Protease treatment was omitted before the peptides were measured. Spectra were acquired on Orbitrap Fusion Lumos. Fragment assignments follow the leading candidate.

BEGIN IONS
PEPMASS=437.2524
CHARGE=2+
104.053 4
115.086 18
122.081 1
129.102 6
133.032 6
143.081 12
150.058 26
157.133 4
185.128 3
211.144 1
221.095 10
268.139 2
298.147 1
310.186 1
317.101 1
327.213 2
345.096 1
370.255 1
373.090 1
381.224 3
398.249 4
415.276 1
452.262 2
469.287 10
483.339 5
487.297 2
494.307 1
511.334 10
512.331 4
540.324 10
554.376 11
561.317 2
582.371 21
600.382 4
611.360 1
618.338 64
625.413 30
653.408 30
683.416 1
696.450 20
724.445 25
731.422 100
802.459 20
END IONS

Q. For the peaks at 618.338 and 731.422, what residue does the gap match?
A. Gap: 113.084 | Match: leucine or isoleucine (L/I) | Residue mass: 113.084

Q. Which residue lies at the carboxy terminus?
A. M = methionine.

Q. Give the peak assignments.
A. y1 +M 150.058 | y2 +A 221.095 | y5 +RAL 561.317 | y6 +G 618.338 | y7 +L 731.422 | y8 +A 802.459 | b2 +AA 143.081 | b5 +LGR 469.287 | b6 +A 540.324 | b7 +L 653.408 | b8 +A 724.445 | b5-17 452.262 | a2 115.086 | a6 512.331 | a7 625.413 | a8 696.450 | int. AL-28 157.133 | int. AL 185.128 | int. LGR 327.213 | int. ALGR 398.249 | immonium M 104.053

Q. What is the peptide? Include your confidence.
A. AALGRALAM (prob. 99%)